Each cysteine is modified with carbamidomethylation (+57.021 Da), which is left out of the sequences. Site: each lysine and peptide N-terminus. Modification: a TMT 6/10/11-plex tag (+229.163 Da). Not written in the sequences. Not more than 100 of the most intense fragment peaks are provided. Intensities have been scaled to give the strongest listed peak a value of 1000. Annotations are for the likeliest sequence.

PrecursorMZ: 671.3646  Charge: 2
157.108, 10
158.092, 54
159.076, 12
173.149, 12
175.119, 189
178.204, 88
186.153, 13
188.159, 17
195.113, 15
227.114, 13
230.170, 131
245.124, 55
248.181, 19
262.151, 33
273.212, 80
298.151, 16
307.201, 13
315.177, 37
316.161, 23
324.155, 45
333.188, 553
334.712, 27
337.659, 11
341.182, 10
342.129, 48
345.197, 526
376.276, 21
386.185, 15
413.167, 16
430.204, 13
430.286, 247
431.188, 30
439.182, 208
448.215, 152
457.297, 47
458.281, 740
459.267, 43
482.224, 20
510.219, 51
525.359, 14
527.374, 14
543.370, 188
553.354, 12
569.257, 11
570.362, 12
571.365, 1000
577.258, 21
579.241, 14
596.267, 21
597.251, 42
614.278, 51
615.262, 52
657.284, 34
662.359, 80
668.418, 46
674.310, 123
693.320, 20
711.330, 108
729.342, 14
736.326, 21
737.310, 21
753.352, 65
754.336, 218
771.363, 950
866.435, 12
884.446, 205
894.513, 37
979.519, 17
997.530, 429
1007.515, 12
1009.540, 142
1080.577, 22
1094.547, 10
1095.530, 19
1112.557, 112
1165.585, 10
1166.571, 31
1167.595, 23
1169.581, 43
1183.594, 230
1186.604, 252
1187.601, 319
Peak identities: 175.119 (y1+ +R), 262.151 (y2+ +S), 333.188 (y3+ +A), 448.215 (y4+ +D), 577.258 (y5+ +E), 674.310 (y6+ +P), 337.659 (y6++), 771.363 (y7+ +P), 386.185 (y7++), 884.446 (y8+ +L), 997.530 (y9+ +L), 345.197 (b1+ +D), 458.281 (b2+ +L), 571.365 (b3+ +L), 668.418 (b4+ +P), 894.513 (b6+ +PE), 1009.540 (b7+ +D), 1080.577 (b8+ +A), 157.108 (y1-H2O+), 158.092 (y1-NH3+), 245.124 (y2-NH3+), 315.177 (y3-H2O+), 316.161 (y3-NH3+), 430.204 (y4-H2O+), 431.188 (y4-NH3+), 657.284 (y6-NH3+), 753.352 (y7-H2O+), 754.336 (y7-NH3+), 866.435 (y8-H2O+), 979.519 (y9-H2O+), 553.354 (b3-H2O+), 430.286 (a2+), 543.370 (a3+), 662.359 (precursor-H2O++), 159.076 (AS internal), 195.113 (PP internal), 324.155 (PPE internal), 342.129 (PED internal), 413.167 (PEDA internal), 439.182 (PPED internal), 510.219 (PPEDA internal), 597.251 (PPEDAS internal), 230.170 (cleaved tag)
Peptide call: DLLPPEDASR
P(correct): 99%
PTMs: only the fixed ones; Source protein: Dihydropyrimidinase (Dpys, Q9EQF5); Location: 38-47; Neutral mass: 1340.715 Da

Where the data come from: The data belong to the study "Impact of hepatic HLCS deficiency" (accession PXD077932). The sample was obtained from Mus musculus. Protein cleavage by trypsin. These are HCD spectra acquired on Orbitrap Fusion Lumos.